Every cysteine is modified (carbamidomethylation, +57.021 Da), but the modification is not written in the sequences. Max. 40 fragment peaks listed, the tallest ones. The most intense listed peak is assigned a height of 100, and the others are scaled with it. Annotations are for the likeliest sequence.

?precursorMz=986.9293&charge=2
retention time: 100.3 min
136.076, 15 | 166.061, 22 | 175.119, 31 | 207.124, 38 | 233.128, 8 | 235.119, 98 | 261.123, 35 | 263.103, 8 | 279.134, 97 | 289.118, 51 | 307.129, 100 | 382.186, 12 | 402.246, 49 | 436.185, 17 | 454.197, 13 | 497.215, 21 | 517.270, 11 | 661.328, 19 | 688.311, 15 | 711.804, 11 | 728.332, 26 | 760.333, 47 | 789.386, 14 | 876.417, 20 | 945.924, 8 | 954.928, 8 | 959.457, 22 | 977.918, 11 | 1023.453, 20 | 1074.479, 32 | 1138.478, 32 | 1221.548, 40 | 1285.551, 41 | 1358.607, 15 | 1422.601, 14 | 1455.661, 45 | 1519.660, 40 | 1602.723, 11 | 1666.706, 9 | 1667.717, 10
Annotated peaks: y1 +R at 175.119, y3 +QV at 402.246, y4 +D at 517.270, y6 +GS at 661.328, y7 +Q at 789.386, y8 +S at 876.417, y9 +M[Oxidation] at 1023.453, y10 +D at 1138.478, y11 +F at 1285.551, y12 +H at 1422.601, y12(2+) at 711.804, y13 +P at 1519.660, y13(2+) at 760.333, b2 +[Acetyl]-TY at 307.129, b3 +F at 454.197, b5 +PH at 688.311, y9-CH4SO at 959.457, y10-CH4SO at 1074.479, y11-CH4SO at 1221.548, y12-CH4SO at 1358.607, y13-CH4SO at 1455.661, y13-CH4SO(2+) at 728.332, y14-CH4SO at 1602.723, b2-H2O at 289.118, b3-H2O at 436.185, a2 at 279.134, precursor-CH4SO(2+) at 954.928, precursor-H2O(2+) at 977.918, internal-PH-CO at 207.124, internal-PH at 235.119, internal-FD at 263.103, internal-FPH at 382.186, internal-PHFD at 497.215, imm(Y) at 136.076
Possible sequences:
- [Acetyl]-TYFPHFDM[Oxidation]SQGSDQVR, high, 85%
- something unlisted, very low, 15%
Mods: acetylation on the N-terminus and oxidation on M8; Mass error: +1.0 ppm; Bond coverage: 12 of 15; From protein: Hemoglobin alpha, subunit D (HBAD, A0A674HCY7); Position in protein: 41-56; Measured neutral mass: 1971.844 Da

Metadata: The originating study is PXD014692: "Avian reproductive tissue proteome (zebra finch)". Sample from Taeniopygia guttata. Gonads dounced in RIPA buffer, 150 µg protein run on NuPAGE gel, 4 molecular-weight fractions per sample, in-gel trypsin digestion, StageTip desalting; EASY-nLC 1200 C18 215-min gradient, Q Exactive HF Top20 DDA, MaxQuant LFQ. Experimental condition: run type: fraction series; extract: RIPA buffer protein extract, SDS-PAGE in-gel tryptic digest. Protein digestion was performed with trypsin. Frag. method: HCD.